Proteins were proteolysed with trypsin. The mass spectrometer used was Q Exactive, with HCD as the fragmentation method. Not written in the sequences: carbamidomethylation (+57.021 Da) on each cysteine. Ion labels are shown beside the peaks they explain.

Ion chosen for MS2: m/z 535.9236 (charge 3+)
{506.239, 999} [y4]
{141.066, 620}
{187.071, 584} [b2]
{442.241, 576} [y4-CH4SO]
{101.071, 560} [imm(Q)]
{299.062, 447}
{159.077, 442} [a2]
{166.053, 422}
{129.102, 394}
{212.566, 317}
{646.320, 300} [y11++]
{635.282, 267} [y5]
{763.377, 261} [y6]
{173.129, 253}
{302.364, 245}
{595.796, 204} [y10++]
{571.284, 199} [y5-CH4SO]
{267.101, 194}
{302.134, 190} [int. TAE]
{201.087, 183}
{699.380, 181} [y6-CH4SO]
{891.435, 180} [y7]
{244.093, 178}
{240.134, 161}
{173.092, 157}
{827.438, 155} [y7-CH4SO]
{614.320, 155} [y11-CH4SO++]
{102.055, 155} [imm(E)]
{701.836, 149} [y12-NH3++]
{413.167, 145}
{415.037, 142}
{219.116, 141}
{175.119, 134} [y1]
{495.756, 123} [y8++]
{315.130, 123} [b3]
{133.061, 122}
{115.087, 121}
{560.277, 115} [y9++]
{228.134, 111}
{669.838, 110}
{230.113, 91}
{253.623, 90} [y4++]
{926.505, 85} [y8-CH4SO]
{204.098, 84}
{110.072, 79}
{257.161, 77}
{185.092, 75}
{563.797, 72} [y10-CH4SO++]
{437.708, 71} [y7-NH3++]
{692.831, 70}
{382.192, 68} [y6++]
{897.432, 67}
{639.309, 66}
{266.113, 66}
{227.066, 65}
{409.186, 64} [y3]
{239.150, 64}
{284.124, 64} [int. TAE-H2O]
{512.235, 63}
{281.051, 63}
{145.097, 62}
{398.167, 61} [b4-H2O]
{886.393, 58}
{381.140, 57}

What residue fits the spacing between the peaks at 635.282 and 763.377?
The gap amounts to 128.095; the matching residue is lysine (K) at residue mass 128.095.

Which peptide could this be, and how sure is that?
AN(deam)QTAEVQKEPSM(ox)R
Confidence in the match: 95%

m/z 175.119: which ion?
For m/z 175.119, the assignment is y1: the last residue (R), charge 1+.

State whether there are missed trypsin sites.
1 (after K9).

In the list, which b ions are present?
b2 and b3.